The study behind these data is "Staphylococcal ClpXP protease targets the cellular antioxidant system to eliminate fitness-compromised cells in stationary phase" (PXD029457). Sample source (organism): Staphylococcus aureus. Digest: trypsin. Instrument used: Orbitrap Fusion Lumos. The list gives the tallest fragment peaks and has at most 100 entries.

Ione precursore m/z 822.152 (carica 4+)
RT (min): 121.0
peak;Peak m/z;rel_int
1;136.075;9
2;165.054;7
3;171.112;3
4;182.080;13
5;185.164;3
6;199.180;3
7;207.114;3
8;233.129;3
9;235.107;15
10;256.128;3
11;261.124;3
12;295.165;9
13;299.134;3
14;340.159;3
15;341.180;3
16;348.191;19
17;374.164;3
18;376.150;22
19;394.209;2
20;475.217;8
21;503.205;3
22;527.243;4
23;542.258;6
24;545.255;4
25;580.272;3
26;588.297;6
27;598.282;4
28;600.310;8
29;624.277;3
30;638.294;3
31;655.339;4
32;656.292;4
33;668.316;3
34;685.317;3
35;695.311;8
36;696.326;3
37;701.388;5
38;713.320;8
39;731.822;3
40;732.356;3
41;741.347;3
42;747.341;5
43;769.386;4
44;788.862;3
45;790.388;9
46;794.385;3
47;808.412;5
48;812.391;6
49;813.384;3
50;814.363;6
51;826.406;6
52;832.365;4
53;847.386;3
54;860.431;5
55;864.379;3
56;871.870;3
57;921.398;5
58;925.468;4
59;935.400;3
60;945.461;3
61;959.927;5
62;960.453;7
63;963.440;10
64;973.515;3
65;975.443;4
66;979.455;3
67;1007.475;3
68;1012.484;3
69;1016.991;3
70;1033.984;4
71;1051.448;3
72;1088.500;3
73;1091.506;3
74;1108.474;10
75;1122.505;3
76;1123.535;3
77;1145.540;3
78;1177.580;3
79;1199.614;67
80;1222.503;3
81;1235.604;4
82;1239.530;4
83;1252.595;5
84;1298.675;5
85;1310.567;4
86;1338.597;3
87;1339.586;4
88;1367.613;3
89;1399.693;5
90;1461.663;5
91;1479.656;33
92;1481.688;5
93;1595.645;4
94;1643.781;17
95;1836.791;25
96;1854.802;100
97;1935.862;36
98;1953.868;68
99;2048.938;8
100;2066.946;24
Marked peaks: 1854.802 = b17, 1953.868 = b18, 1935.862 = b18-H2O, 1479.656 = b14, 1836.791 = b17-H2O, 2066.946 = b19, 376.150 = internal PYD, 348.191 = y3-H2O, 182.080 = y1, 1108.474 = b11, 136.075 = imm(Y), 295.165 = y2, 2048.938 = b19-H2O, 475.217 = internal PYDV, 588.297 = internal PYDVL, 814.363 = b9-H2O, 701.388 = internal PYDVLI, 545.255 = b6, 832.365 = b9, 1033.984 = b19++, 598.282 = b7-H2O, 527.243 = b6-H2O, 685.317 = b8-H2O, 788.862 = b15++, 256.128 = internal PAS, 1007.475 = y12, 731.822 = b14-NH3++, 341.180 = b4-H2O, 668.316 = y7, 233.129 = internal PY-CO, 261.124 = internal PY, 171.112 = b2
Suggested sequence: LGSTADASEFENKEPYDVLIVGGGPASGSAAIY
Confidence: 90%
Formula: C145H221N35O52
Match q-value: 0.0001
Protein match: Alkyl hydroperoxide reductase subunit F (ahpF, P66012)
Protein positions: 191-223
Species: Staphylococcus aureus
Neutral mass: 3284.579 Da
Cleavage: one end was not made by the enzyme
Stretches of unproven order: L1-G2, S3-D6, A7-E9, F10-E11, N12-E14, Y16-D17, I20-V21, G22-A26, S27-A31